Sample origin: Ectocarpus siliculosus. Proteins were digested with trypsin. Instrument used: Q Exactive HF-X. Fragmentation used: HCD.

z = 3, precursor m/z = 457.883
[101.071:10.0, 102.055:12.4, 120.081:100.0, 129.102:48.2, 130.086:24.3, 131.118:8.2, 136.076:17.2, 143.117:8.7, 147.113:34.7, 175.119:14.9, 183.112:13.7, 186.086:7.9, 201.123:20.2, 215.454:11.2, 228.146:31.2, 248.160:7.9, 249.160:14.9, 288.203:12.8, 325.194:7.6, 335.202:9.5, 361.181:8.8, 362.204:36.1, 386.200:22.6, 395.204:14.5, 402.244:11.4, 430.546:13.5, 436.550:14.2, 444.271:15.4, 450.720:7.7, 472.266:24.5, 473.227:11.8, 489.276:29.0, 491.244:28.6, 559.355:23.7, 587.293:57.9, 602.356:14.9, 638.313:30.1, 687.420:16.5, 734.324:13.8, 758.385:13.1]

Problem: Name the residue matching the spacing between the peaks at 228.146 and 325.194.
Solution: The interval measures 97.048 and matches proline (P), residue mass 97.053.

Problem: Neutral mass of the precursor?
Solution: M = (m/z − 1.00728) × 3 = 1370.627 Da.

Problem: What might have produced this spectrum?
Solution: RAPFDM(+15.99)FEGGTK (near certain)

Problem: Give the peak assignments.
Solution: 147.113 (y1 +K) | 248.160 (y2 +T) | 362.204 (y4 +GG) | 491.244 (y5 +E) | 638.313 (y6 +F) | 228.146 (b2 +RA) | 325.194 (b3 +P) | 472.266 (b4 +F) | 587.293 (b5 +D) | 734.324 (b6 +M(+15.99)) | 129.102 (y1-H2O) | 130.086 (y1-NH3) | 473.227 (y5-H2O) | 444.271 (a4) | 436.550 (p-CH4SO³⁺) | 102.055 (immonium E) | 120.081 (immonium F)

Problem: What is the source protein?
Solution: Heat shock protein 90 (HSP2, D7FJU9), residues 327 to 338.

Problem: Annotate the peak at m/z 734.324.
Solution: For m/z 734.324, the assignment is b6: the first 6 residues (RAPFDM), charge 1+.

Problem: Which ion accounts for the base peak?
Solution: Ion immonium F is the peak at m/z 120.081: the immonium ion of phenylalanine.

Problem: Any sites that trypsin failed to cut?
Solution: Yes: after R1 (1 in all).